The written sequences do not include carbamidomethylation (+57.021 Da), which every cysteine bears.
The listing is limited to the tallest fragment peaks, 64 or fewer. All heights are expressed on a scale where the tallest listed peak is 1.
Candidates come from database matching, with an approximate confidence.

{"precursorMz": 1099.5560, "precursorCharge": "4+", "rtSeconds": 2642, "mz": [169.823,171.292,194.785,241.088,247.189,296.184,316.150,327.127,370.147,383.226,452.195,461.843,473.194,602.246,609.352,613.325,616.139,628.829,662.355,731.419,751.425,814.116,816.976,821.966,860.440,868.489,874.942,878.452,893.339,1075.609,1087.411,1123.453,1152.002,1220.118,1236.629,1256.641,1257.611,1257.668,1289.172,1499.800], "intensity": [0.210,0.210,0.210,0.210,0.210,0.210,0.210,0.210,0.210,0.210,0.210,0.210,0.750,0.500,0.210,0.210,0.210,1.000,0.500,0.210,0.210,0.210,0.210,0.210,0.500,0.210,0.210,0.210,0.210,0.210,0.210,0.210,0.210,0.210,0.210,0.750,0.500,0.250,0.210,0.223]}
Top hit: [+42.0106]-SDVEEQYTEEQPVVQEELKLVELATPIPAEVQAAQSEVK
Match confidence: weak
Measured neutral mass: 4394.195 Da
Fragment assignments: y8 860.440 | y12 1256.641 | y12(2+) 628.829 | b4 473.194 | b7 893.339 | b9 1123.453 | y28-NH3(2+) 1499.800 | a3 316.150 | internal-LATP 383.226

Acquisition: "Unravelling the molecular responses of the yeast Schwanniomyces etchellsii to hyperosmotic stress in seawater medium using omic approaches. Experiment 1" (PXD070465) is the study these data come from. Experimental condition: organism: Schwanniomyces etchellsii; strain: CECT 11406; material: yeast cells. The digestion used trypsin. The measurements were made on TripleTOF 6600+.